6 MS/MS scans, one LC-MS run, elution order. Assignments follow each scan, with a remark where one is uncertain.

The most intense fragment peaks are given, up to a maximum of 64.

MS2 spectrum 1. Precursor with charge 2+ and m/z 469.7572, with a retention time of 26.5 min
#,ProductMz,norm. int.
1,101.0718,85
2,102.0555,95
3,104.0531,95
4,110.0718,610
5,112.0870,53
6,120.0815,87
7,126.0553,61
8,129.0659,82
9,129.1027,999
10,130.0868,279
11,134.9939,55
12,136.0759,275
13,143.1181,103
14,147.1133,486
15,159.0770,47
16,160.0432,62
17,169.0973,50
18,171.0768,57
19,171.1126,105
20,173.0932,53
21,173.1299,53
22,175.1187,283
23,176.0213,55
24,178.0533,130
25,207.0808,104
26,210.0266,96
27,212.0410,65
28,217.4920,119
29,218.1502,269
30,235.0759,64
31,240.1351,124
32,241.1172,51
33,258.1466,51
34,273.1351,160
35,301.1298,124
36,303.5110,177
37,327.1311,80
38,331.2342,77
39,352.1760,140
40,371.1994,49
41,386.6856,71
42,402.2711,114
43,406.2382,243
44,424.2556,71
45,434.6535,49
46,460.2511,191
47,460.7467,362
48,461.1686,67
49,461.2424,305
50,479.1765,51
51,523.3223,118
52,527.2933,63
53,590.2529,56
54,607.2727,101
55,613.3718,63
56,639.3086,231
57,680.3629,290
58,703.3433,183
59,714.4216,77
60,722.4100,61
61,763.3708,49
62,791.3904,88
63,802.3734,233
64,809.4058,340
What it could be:
1. KEYDALAK isolated at M+1, probability 99%
Molecular formula: C42H68N10O14
Monoisotopic mass: 936.4916 Da
Matched intensity: 41%
From protein: PrkA family serine protein kinase (KB449_06955, A0ABT6TCZ9)
Stretches of unproven order: Y3-D4
Matched peaks: y1 = 147.11, y2 = 218.15, y3 = 331.23, y4 = 402.27, y6 = 680.36, y7 = 809.41, b2 = 258.15, b5 = 607.27, b7 = 791.39, y1-H2O = 129.10, y1-NH3 = 130.09, b2-H2O = 240.14, b2-NH3 = 241.12, p-H2O++ = 460.25, int EYDA = 479.18, imm(E) = 102.06, imm(Y) = 136.08

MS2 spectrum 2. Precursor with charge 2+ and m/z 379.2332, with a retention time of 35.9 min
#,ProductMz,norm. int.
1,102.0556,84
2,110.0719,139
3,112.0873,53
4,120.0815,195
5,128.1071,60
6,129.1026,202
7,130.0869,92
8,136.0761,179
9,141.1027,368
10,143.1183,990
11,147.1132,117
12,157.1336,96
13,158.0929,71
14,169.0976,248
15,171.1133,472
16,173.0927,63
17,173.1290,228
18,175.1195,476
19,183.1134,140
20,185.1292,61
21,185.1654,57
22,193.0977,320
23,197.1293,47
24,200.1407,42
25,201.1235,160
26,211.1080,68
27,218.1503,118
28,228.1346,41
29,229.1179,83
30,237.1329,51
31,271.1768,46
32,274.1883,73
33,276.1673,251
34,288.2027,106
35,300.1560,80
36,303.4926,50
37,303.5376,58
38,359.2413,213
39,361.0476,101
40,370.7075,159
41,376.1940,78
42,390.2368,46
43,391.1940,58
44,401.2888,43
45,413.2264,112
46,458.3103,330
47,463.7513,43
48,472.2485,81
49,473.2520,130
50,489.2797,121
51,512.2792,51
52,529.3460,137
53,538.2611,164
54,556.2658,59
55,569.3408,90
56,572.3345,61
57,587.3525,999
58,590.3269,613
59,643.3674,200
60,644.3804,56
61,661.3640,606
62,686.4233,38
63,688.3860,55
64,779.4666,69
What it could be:
1. [+42.0106]-SVAVALR, probability 45%
2. AVEAVIR, probability 40%
More than one peptide fits the precursor and some of the fragments.
Matched peaks, taking the likeliest candidate: y1 = 175.12, y2 = 288.20, y3 = 359.24, y4 = 458.31, y5 = 529.35, b2 = 229.12, b3 = 300.16, y1-NH3 = 158.09, y2-NH3 = 271.18, b2-H2O = 211.11, a1 = 102.06, a2 = 201.12, imm(R-NH3) = 112.09

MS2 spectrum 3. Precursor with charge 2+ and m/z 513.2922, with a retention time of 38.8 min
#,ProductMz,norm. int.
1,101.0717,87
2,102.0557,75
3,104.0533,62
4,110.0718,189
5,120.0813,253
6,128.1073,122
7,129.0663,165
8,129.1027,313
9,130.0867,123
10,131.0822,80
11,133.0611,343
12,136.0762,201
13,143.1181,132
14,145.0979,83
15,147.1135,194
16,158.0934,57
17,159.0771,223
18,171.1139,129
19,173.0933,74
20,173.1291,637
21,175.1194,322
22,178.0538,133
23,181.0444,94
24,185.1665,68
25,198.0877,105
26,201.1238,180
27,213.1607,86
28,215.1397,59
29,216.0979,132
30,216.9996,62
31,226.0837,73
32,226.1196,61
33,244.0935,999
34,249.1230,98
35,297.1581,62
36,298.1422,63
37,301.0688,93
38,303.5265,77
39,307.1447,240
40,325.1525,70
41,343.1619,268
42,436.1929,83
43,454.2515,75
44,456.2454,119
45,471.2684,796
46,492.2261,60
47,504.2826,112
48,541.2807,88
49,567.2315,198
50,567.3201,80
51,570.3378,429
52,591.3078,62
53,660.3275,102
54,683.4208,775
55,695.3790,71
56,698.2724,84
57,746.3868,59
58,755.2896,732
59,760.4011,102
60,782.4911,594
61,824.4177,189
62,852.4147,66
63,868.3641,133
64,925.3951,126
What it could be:
1. N[+0.9840]QVLVPQAR, probability 70%
2. NQ[+0.9840]VLVPQAR, probability 30%
The fragments leave the site open.
From protein: Alpha/beta-type small acid-soluble spore protein (KB449_04635, A0ABT6TBM3)
Matched peaks, taking the likeliest candidate: y1 = 175.12, y4 = 471.27, y5 = 570.34, y6 = 683.42, y7 = 782.49, b2 = 244.09, b3 = 343.16, b4 = 456.25, y1-NH3 = 158.09, b2-H2O = 226.08, b3-H2O = 325.15, a2 = 216.10, p-H2O++ = 504.28, int PQA = 297.16, imm(Q) = 101.07

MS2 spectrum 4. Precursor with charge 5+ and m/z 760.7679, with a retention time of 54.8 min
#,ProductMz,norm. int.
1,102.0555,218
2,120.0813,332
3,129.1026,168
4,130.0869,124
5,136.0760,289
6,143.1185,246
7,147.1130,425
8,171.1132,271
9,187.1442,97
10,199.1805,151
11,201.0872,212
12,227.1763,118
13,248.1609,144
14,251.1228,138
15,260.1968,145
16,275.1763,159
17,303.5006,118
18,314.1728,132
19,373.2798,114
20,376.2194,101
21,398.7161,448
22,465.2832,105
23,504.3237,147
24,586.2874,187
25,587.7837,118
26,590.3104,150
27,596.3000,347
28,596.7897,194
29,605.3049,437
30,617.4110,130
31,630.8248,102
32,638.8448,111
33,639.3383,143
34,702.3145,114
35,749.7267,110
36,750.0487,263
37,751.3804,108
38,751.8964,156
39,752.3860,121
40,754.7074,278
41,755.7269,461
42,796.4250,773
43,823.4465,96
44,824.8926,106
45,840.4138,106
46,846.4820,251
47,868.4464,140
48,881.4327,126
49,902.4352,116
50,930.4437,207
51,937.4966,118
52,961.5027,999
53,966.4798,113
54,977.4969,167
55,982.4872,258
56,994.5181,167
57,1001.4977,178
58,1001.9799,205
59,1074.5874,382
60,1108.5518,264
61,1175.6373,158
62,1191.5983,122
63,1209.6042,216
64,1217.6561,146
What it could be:
1. VATFMPKPLFGDN[+0.9840]GSGMHVHTSIFNEGEPLFYEK isolated at M+2, probability 50%
2. VATFMPKPLFGDNGSGMHVHTSIFN[+0.9840]EGEPLFYEK isolated at M+2, probability 5%
Matched peaks, taking the likeliest candidate: y1 = 147.11, y4 = 586.29, y6 = 796.43, y6++ = 398.72, y8 = 982.49, b2 = 171.11, y1-H2O = 129.10, y1-NH3 = 130.09, a2 = 143.12, imm(E) = 102.06, imm(F) = 120.08, imm(Y) = 136.08

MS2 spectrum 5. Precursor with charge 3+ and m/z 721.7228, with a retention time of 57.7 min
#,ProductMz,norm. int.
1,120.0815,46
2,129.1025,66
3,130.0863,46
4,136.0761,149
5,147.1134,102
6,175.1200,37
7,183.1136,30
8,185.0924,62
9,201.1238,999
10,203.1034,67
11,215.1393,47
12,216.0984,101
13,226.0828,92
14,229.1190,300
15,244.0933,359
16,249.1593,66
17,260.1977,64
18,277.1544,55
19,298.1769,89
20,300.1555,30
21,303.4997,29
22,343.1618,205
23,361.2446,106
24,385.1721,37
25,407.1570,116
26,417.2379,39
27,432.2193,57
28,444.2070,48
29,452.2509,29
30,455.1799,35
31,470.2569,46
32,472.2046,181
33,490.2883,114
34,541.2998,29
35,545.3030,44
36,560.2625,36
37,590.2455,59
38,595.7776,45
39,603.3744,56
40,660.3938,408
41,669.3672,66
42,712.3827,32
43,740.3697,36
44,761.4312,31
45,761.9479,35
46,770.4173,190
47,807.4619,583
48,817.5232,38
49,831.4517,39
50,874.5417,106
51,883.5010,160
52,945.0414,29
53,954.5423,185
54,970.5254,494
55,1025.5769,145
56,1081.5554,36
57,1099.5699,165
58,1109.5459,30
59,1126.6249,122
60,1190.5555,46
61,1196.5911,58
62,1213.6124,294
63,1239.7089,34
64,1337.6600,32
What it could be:
1. PSYHGVVYSEAVGPIAYIIK, probability 80%
Matched peaks: y1 = 147.11, y2 = 260.20, y7 = 817.52, y8 = 874.54, b2 = 185.09, b7 = 740.37, b10++ = 560.26, b11 = 1190.56, b11++ = 595.78, y1-H2O = 129.10, y1-NH3 = 130.09, y16-NH3++ = 831.45, a7 = 712.38, imm(Y) = 136.08

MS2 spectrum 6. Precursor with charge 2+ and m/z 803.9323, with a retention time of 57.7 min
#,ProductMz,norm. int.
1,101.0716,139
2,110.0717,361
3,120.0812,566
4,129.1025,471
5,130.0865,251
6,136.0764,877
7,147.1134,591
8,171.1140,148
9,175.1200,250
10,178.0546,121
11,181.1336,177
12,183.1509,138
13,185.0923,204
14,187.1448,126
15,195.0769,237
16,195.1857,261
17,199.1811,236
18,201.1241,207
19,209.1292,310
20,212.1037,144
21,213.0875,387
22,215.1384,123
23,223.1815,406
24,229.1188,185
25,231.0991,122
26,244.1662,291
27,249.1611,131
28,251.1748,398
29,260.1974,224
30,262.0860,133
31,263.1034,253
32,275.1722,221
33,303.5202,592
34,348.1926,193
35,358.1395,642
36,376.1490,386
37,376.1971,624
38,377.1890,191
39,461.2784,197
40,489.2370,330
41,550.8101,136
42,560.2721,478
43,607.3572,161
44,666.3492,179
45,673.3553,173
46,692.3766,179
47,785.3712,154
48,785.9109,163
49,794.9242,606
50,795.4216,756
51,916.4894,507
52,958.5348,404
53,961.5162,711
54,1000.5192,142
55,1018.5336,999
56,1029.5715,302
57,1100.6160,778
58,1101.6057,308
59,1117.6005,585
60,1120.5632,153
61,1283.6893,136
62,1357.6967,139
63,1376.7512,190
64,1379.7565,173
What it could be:
1. [+42.0106]-TSYIALIHYLDGAK, probability 45%
Matched peaks: y1 = 147.11, y3 = 275.17, y6 = 666.35, y8 = 916.49, y9 = 1029.57, y10 = 1100.62, y10++ = 550.81, y11++ = 607.36, y12 = 1376.75, b2 = 231.10, y1-H2O = 129.10, y1-NH3 = 130.09, y2-NH3 = 201.12, b2-H2O = 213.09, b3-H2O = 376.15, b4-H2O = 489.24, b5-H2O = 560.27, b6-H2O = 673.36, p-H2O++ = 794.92, p-NH3++ = 795.42, int YIA = 348.19, int YIAL = 461.28, imm(H) = 110.07, imm(Y) = 136.08

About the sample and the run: This sample is of Cohnella sp. origin. Conditions of this sample: strain: 56 VKM B-36720; genome: JAZDQE000000000; material: culture supernatant (secretome); extract: in-gel tryptic digest. Proteins were proteolysed with trypsin. These are HCD spectra acquired on Q Exactive HF.